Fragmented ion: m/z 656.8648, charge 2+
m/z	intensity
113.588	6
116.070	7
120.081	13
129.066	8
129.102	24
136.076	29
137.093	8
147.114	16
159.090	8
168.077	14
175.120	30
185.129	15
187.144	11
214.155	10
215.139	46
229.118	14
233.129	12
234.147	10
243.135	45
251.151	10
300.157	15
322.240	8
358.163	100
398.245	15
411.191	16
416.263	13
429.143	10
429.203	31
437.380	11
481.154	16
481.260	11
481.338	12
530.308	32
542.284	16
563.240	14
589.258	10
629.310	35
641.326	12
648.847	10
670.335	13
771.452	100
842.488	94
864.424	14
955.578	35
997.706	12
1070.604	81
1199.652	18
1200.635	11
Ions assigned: [(175.120, "y(1)"), (185.129, "internal LA"), (215.139, "a(2)"), (229.118, "internal DL"), (243.135, "b(2)"), (300.157, "internal DLA"), (358.163, "b(3)"), (416.263, "y(3)"), (429.203, "internal EDLA"), (530.308, "y(4)"), (542.284, "b(5)"), (771.452, "y(6)"), (842.488, "y(7)"), (955.578, "y(8)"), (1070.604, "y(9)"), (1199.652, "y(10)")]
Hits:
#1 IEDLALQNQIR (0.99)
Modifications: none | Calculated monoisotopic mass: 1311.7147 Da | Error: +0.3 ppm | Share of listed intensity explained: 62% | Bond coverage: 8 of 10 | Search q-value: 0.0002 | Source protein: Arf-GAP with GTPase, ANK repeat and PH domain-containing protein 3 (AGAP3, Q96P47) | Residues: 57-67 | Species: Homo sapiens | Observed mass: 1311.715 Da | Stretches of unproven order: L6-Q7, Q9-I10

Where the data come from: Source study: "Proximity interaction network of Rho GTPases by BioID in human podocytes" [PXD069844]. Species of origin: Homo sapiens. Sample conditions: material: immortalized podocytes, streptavidin pulldown; treatment: BioID bait Rac1; genotype: nucleotide-free mutant. Digested with trypsin. Mass spectrometer: Orbitrap Fusion.